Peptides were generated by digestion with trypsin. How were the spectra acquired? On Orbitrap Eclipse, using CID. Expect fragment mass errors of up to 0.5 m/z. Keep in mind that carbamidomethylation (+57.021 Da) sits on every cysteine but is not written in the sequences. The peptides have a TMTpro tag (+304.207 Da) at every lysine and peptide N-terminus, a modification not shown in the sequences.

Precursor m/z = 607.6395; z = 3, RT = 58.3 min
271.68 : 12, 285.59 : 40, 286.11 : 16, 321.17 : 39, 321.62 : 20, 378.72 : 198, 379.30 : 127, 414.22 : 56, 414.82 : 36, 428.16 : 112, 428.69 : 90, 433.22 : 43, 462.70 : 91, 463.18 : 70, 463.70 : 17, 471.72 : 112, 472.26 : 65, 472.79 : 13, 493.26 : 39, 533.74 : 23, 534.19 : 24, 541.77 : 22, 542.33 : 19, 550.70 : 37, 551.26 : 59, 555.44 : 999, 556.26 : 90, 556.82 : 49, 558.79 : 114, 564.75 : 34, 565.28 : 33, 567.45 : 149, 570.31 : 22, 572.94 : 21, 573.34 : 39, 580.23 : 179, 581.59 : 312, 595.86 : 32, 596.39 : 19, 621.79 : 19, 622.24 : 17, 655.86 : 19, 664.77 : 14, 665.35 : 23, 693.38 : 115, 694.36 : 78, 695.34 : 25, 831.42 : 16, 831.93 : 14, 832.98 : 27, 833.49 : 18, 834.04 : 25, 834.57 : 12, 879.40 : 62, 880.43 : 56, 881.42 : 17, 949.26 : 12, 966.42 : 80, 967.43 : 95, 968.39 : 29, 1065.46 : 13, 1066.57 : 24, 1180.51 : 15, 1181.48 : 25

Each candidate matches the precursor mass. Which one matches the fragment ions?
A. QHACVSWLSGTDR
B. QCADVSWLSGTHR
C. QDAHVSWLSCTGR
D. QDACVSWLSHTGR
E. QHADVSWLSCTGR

Option E, QHADVSWLSCTGR.

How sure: confident
Marked peaks: 321.17 = b3++ | 378.72 = b4++ | 428.16 = b5++ | 433.22 = b1 | 462.70 = b6-H2O++ | 471.72 = b6++ | 493.26 = y4 | 564.75 = b7++ | 570.31 = b2 | 580.23 = y5 | 693.38 = y6 | 879.40 = y7 | 966.42 = y8 | 1065.46 = y9 | 1180.51 = y10